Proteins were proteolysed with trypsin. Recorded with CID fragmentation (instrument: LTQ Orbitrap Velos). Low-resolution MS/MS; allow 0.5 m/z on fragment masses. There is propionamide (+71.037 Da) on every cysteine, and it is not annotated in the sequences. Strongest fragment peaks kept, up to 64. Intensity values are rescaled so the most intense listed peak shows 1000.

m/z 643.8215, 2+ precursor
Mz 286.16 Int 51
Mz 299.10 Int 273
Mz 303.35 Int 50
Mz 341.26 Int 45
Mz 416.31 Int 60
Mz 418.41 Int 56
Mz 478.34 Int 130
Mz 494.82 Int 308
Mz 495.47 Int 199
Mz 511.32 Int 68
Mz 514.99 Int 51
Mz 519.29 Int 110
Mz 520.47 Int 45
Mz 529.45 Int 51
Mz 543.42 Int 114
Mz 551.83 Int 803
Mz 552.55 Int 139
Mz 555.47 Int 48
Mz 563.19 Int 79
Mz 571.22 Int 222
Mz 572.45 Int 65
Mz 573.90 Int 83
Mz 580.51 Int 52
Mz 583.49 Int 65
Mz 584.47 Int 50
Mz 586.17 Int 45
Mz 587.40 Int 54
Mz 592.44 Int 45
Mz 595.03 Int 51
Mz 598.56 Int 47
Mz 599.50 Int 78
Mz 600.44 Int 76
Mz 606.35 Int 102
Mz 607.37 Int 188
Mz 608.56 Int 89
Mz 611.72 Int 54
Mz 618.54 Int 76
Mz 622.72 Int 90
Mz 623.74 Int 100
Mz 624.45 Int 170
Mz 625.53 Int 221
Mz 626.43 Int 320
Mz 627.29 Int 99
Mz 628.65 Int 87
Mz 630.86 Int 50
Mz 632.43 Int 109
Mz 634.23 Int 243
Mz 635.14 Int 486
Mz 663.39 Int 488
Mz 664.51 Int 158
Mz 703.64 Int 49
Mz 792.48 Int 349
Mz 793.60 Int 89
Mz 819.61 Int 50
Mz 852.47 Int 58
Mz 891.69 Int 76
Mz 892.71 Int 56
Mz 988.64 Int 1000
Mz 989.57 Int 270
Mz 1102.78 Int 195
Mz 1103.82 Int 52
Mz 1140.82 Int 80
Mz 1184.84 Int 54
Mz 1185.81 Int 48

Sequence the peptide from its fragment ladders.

The precursor is at m/z 643.8215, its charge is 2+, and its neutral mass is 1285.628 Da.

In the y series, reading runs from the C-terminus and begins at water plus a proton (19.018):
y2 303.35: +284.33 = possibly F + H, or H + M(+15.99), or K/Q + R
y3 418.41: +115.06 = D
y4 519.29: +100.88 = T
y5 606.35: +87.06 = S
y6 663.39: +57.04 = G
y7 792.48: +129.09 = E
y8 891.69: +99.21 = V
y9 988.64: +96.95 = P
y10 1102.78: +114.14 = N
Last y ion to whole peptide (MH+): 183.86 = possibly A + L/I, or P + S

The b-ion series, read from the N-terminus, with a start of 1.007 (one proton):
b? 299.10: +298.09 = an unread stretch
b? 495.47: +196.37 = possibly P + V
b? 624.45: +128.98 = E
b? 1140.82: +516.37 = an unread stretch
Last b ion to MH+ minus water: 127.81 = K/Q

Joining the ladders at b 1140.82 and y 303.35: 156.53 = R

What the steps support is [gap 183.86]NPVEGSTDR(K/Q); they leave the rest open.

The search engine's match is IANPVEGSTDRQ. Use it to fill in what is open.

183.86 Da is IA, whose residues add up to 184.121.
Total: 1285.626 Da calculated, 1285.628 Da from the precursor.

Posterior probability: 99%
What each peak is: 286.16 = y2-NH3, 299.10 = b3, 303.35 = y2, 418.41 = y3, 478.34 = b5-NH3, 494.82 = y9^2+, 495.47 = b5, 519.29 = y4, 520.47 = y4 13C, 551.83 = y10^2+, 587.40 = y11^2+, 606.35 = y5, 607.37 = b6-NH3, 608.56 = b6-NH3 13C, 624.45 = b6, 635.14 = precursor-H2O^2+, 663.39 = y6, 792.48 = y7, 793.60 = y7 13C, 852.47 = b9-NH3, 891.69 = y8, 988.64 = y9, 989.57 = y9 13C, 1102.78 = y10, 1103.82 = y10 13C, 1140.82 = b11